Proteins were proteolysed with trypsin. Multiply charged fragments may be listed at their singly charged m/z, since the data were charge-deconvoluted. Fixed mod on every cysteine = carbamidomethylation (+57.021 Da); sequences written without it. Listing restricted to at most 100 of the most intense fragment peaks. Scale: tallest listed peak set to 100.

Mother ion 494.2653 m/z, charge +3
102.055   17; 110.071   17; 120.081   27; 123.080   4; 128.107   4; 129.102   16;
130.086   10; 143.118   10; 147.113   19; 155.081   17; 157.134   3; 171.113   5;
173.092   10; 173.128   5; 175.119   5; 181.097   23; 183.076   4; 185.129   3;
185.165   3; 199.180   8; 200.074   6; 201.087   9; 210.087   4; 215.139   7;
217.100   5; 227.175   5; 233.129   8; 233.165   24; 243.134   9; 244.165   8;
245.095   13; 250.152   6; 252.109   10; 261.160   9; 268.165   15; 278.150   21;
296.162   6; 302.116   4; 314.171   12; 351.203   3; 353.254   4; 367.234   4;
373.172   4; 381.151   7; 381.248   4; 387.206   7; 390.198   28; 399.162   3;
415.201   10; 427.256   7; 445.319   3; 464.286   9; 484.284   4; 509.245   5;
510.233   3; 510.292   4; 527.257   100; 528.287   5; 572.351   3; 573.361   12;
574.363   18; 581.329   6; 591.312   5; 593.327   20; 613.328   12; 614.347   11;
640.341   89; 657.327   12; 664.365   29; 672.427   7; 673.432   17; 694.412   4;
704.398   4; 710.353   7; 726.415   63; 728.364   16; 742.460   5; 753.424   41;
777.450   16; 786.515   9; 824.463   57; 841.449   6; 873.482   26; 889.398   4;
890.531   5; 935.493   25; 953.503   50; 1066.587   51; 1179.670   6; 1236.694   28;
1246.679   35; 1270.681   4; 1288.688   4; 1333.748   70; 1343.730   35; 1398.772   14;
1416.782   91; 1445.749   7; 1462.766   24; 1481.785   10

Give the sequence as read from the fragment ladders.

With a charge of 3+, the precursor at m/z 494.2653 amounts to 1479.774 Da as a neutral molecule.

y-ion series, C-terminus onward, starting at 19.018 (water plus a proton):
y1 147.113: +128.095 = K
y3 390.198: +243.085 = a gap, perhaps D + Q, or E + N, or G + W
y4 527.257: +137.059 = H
y5 640.341: +113.084 = L/I
y6 753.424: +113.083 = L/I
y7 824.463: +71.039 = A
y8 953.503: +129.040 = E
y9 1066.587: +113.084 = L/I
y10 1179.670: +113.083 = L/I
y11 1236.694: +57.024 = G
y12 1333.748: +97.054 = P
The whole peptide (MH+) lies 147.03 above the last y ion, matching M(+15.99)

From a start of one proton (1.007), the b ions read from the N-terminal end:
b2 245.095: +244.088 = a gap, perhaps D + E, or M(+15.99) + P
b3 302.116: +57.021 = G
b4 415.201: +113.085 = L/I
b5 528.287: +113.086 = L/I
b6 657.327: +129.040 = E
b7 728.364: +71.037 = A
b8 841.449: +113.085 = L/I

These singly charged ions give only part of the sequence: M(+15.99)PGLLEALLH[243.085 Da]K. Each L may be isoleucine.

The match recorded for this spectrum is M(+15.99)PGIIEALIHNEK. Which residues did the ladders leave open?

The gap of 243.085 is NE, calculated 243.086.
Its calculated mass is 1479.776 Da, and the precursor gives 1479.774.

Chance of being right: 98%
Explained peaks: 147.11 y1+; 390.20 y3+; 527.26 y4+; 640.34 y5+; 753.42 y6+; 824.46 y7+; 953.50 y8+; 1066.59 y9+; 1179.67 y10+; 1236.69 y11+; 1333.75 y12+; 245.10 b2+; 302.12 b3+; 415.20 b4+; 528.29 b5+; 657.33 b6+; 728.36 b7+; 841.45 b8+; 129.10 y1-H2O+; 130.09 y1-NH3+; 373.17 y3-NH3+; 509.25 y4-H2O+; 510.23 y4-NH3+; 935.49 y8-H2O+; 581.33 y10-H2O++; 181.10 b2-CH4SO+; 351.20 b4-CH4SO+; 464.29 b5-CH4SO+; 593.33 b6-CH4SO+; 664.37 b7-CH4SO+; 710.35 b7-H2O+; 777.45 b8-CH4SO+; 890.53 b9-CH4SO+; 1270.68 b12-CH4SO+; 217.10 a2+; 387.21 a4+; 143.12 internal GI-CO; 155.08 internal PG; 157.13 internal AL-CO; 171.11 internal GI; 173.09 internal EA-CO; 183.08 internal EA-H2O; 185.13 internal AL; 199.18 internal II-CO; 201.09 internal EA; 215.14 internal IE-CO; 227.18 internal II; 243.13 internal IE; 252.11 internal HN; 268.17 internal PGI; 296.16 internal IEA-H2O; 314.17 internal IEA; 381.15 internal HNE; 381.25 internal PGII; 427.26 internal IIEA; 510.29 internal PGIIE; 102.06 imm(E); 110.07 imm(H)